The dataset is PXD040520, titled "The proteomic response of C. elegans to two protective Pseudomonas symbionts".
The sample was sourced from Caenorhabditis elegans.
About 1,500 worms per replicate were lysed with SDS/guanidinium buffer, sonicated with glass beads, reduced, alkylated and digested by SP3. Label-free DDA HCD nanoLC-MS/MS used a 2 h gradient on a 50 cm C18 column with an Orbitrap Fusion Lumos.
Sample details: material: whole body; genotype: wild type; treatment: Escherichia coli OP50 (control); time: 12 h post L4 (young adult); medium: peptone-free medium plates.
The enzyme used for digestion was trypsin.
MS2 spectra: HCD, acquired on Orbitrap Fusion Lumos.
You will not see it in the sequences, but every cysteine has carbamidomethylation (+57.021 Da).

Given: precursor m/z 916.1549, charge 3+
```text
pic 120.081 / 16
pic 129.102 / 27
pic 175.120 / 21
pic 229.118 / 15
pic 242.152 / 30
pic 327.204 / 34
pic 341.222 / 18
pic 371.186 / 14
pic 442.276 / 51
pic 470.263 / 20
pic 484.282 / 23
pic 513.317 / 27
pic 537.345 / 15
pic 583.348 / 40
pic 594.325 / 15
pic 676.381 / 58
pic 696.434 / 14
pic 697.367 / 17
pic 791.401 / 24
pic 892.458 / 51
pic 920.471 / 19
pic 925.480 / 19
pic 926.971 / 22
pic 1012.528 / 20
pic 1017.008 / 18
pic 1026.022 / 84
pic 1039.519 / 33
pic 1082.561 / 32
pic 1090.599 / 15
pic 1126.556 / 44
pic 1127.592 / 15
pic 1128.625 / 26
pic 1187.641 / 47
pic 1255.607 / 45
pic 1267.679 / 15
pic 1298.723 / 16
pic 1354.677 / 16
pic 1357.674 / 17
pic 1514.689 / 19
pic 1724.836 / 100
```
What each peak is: 1724.836 is y15, 1026.022 is y18^2, 676.381 is y6, 892.458 is y8, 442.276 is y4, 1255.607 is y11, 1126.556 is y10, 583.348 is b6, 327.204 is internal PTK, 1039.519 is y9, 1082.561 is y19^2, 242.152 is b3, 513.317 is y5, 791.401 is y7, 926.971 is y16^2, 175.120 is y1, 470.263 is b5, 1514.689 is y13, 1017.008 is y18-H2O^2, 341.222 is b4, 1354.677 is y12, 120.081 is F immonium, 537.345 is internal PTKPL, 229.118 is internal VE, 696.434 is b7
Peptide: AGIVELIPTKPLCVESFTDYAPLGR [99%]
PTMs: only the fixed ones
Monoisotopic mass: 2745.4411 Da
Precursor mass error: +0.6 ppm
Cleavages seen: 18 of 24
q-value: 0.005
Protein match: Elongation factor 1-alpha (eef-1A.1, P53013)
Protein positions: 399-423
Organism: Caenorhabditis elegans
Observed mass: 2745.443 Da
Cleavage: one end was not made by the enzyme